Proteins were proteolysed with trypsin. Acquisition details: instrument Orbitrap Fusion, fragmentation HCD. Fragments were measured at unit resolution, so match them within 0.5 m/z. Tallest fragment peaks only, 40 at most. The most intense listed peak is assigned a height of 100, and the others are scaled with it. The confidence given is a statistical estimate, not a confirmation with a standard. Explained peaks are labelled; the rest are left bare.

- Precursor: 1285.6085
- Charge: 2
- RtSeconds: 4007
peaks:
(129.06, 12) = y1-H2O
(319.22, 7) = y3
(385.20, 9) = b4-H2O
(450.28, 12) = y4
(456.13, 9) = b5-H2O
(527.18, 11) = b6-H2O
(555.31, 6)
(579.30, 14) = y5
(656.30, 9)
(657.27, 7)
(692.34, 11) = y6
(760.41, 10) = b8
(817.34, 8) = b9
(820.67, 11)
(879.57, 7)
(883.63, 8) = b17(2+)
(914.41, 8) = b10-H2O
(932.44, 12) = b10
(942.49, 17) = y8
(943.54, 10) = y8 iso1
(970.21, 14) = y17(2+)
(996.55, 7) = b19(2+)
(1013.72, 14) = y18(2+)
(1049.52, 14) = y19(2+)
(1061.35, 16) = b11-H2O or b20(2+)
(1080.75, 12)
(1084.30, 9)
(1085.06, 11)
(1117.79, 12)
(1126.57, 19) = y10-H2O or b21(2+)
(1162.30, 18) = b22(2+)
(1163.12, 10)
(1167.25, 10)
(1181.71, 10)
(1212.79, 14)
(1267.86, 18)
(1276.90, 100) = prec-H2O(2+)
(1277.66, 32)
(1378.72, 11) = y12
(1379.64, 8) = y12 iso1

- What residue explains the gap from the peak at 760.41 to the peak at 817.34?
  Subtraction gives 56.93, which matches the residue mass of glycine (G) (57.02).

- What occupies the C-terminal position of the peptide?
  Lysine (K).

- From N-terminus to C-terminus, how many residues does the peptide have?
  24 residues in total.

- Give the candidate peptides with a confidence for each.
  EGSEAASKGDFLFSSDHLIEMATK
Conf.: confident

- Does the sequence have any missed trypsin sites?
  Cleavage was missed after K8, for a total of 1.

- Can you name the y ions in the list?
  y3, y4, y5, y6, y8, y12, y17, y18 and y19.

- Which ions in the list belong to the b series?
  b8, b9, b10, b17, b19 and b22.

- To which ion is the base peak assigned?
  It is prec-H2O(2+) at m/z 1276.90: the whole peptide after loss of water.